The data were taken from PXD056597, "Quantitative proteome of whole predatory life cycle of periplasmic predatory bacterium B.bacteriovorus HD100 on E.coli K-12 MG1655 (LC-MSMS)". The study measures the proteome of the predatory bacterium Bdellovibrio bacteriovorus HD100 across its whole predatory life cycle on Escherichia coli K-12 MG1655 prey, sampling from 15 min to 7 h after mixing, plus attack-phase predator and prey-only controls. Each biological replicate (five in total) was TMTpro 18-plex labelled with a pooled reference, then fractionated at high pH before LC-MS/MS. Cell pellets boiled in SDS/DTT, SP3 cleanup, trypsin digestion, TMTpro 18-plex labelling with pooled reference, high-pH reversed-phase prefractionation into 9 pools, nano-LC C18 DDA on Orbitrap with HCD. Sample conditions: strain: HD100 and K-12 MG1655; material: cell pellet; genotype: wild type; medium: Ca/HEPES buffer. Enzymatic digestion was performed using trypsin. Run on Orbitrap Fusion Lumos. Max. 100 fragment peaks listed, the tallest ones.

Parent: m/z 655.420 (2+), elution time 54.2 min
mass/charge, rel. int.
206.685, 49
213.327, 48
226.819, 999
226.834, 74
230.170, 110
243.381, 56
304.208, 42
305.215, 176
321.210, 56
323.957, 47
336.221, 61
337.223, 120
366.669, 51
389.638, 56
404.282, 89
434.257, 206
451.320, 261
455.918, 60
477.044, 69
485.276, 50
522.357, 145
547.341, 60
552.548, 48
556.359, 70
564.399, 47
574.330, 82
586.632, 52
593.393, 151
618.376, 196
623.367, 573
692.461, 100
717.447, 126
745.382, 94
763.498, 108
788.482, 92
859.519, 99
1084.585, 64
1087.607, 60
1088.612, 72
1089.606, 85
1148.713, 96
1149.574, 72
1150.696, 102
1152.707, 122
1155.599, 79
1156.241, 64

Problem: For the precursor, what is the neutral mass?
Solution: 1308.825 Da; that is (m/z − 1.00728) times 2.

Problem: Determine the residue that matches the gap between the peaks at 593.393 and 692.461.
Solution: The distance between the peaks is 99.068, which fits the residue mass of valine (V), 99.068.

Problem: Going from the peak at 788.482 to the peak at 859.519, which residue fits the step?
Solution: Here the gap is 71.037, a match for alanine (A) with its residue mass of 71.037.

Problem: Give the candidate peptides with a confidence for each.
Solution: [TMTpro]-EIAVAAK[TMTpro]
Match confidence: 0.99

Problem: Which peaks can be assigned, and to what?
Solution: 305.215 [intact tag], 434.257 [b1], 451.320 [y1], 522.357 [y2], 547.341 [b2], 593.393 [y3], 618.376 [b3], 692.461 [y4], 717.447 [b4], 763.498 [y5], 788.482 [b5], 859.519 [b6]

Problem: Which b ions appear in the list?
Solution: b1, b2, b3, b4, b5 and b6.

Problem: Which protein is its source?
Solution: Probable transcriptional regulatory protein Bd1964 (Bd1964, P62033), residues 27 to 33.